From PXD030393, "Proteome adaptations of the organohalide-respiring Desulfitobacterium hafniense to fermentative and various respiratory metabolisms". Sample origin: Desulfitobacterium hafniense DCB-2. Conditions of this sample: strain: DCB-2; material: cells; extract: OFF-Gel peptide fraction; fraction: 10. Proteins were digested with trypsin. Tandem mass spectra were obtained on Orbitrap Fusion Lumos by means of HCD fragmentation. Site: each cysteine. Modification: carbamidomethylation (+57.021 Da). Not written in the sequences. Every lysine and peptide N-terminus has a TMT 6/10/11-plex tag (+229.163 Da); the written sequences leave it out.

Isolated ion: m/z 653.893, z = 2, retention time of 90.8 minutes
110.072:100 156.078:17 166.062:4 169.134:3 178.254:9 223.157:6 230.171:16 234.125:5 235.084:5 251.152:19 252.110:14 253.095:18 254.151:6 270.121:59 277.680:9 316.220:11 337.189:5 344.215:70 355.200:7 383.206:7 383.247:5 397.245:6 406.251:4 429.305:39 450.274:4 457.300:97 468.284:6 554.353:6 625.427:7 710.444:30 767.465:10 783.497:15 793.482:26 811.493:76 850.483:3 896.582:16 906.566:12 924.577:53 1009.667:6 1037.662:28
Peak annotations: 270.121 (y2) | 383.206 (y3) | 850.483 (y8) | 344.215 (b1) | 457.300 (b2) | 554.353 (b3) | 710.444 (b5) | 811.493 (b6) | 924.577 (b7) | 1037.662 (b8) | 252.110 (y2-18) | 253.095 (y2-17) | 793.482 (b6-18) | 906.566 (b7-18) | 316.220 (a1) | 429.305 (a2) | 783.497 (a6) | 896.582 (a7) | 1009.667 (a8) | 223.157 (int(LH-28)) | 251.152 (int(LH)) | 254.151 (int(PVG)) | 355.200 (int(PVGT)) | 468.284 (int(PVGTL)) | 110.072 (immonium H) | 230.171 (intact tag)
Call: NIPVGTLLHN
Estimated probability: 99%
Could also be: none
PTMs: only the fixed ones | Chemical formula: C56[13C]4H100N15[15N]O16 | Intensity explained: 89% | Bonds covered: 7 of 9 | From protein: Large ribosomal subunit protein uL2 (rplB, B8G1W9) | Organism: Desulfitobacterium hafniense | Measured neutral mass: 1305.771 Da | Peptide ends: one end was not made by the enzyme